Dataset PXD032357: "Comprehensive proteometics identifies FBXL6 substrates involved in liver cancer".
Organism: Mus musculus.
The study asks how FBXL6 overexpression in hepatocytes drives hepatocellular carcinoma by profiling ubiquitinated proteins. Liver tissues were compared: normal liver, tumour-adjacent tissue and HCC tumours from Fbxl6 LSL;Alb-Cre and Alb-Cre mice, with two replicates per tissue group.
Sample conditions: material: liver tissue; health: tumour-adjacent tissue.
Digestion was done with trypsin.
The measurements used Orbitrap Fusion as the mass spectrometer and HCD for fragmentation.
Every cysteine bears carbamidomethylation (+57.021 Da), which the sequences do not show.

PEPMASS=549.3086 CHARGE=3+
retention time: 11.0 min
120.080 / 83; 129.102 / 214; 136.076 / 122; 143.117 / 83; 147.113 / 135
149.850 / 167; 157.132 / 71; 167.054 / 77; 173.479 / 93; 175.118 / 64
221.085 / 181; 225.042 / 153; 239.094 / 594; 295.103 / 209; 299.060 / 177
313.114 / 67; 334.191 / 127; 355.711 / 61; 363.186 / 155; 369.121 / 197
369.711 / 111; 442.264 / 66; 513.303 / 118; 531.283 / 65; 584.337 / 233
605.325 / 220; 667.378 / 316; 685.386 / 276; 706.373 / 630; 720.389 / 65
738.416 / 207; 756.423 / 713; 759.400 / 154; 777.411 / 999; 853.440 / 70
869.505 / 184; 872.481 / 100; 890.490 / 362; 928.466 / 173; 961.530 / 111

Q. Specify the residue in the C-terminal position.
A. Lysine [K].

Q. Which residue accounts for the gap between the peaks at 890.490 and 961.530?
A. Gap 71.040: alanine (A), residue mass 71.037.

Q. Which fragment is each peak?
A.
* 147.113 = y1
* 363.186 = y3
* 605.325 = y4
* 706.373 = y5
* 777.411 = y6
* 890.490 = y7
* 961.530 = y8
* 759.400 = y14^2
* 442.264 = b4
* 513.303 = b5
* 584.337 = b6
* 685.386 = b7
* 756.423 = b8
* 869.505 = b9
* 129.102 = y1-H2O
* 872.481 = y7-H2O
* 667.378 = b7-H2O
* 334.191 = b7-H2O^2
* 738.416 = b8-H2O
* 369.711 = b8-H2O^2

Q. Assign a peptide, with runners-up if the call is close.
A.
1. KLEAAATALATK[+114.0429]SEK, probability 99%

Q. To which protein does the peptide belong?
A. Large ribosomal subunit protein uL4 (Rpl4, Q9D8E6), residues 353 to 367.